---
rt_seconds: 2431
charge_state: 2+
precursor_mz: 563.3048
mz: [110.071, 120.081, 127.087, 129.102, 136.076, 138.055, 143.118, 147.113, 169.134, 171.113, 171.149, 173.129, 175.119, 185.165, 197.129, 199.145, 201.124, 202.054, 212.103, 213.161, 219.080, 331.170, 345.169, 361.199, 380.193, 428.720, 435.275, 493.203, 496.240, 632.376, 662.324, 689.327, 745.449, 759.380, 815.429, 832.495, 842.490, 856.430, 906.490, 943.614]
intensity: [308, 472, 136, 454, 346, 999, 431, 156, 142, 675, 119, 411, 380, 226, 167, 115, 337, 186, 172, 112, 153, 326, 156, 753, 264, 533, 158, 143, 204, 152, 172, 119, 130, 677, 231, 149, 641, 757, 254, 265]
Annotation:
143.118: a(2)
171.113: b(2)
175.119: y(1)
361.199: y(2)
380.193: y(6)++
428.720: y(7)++
496.240: int. PPSVD
632.376: b(7)-H2O
662.324: y(5)
759.380: y(6)
856.430: y(7)
Ranking:
* AVVPPSVDWR | 0.99
Mods: none
Chemical formula: C52H80N14O14
Calculated mass: 1124.5978 Da
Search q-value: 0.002
Peptide ends: one end was not made by the enzyme
Residues whose order the peaks leave open: A1-V2, S6-D8

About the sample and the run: Sample source (organism): Triticum aestivum. The sample: material: protoplasts; genotype: transient expression of TaSGT1-GFP; treatment: bait TaSGT1-GFP; time: 16 h after transfection; extract: immunoprecipitation eluate. Digestion: trypsin. The experiment used HCD for fragmentation.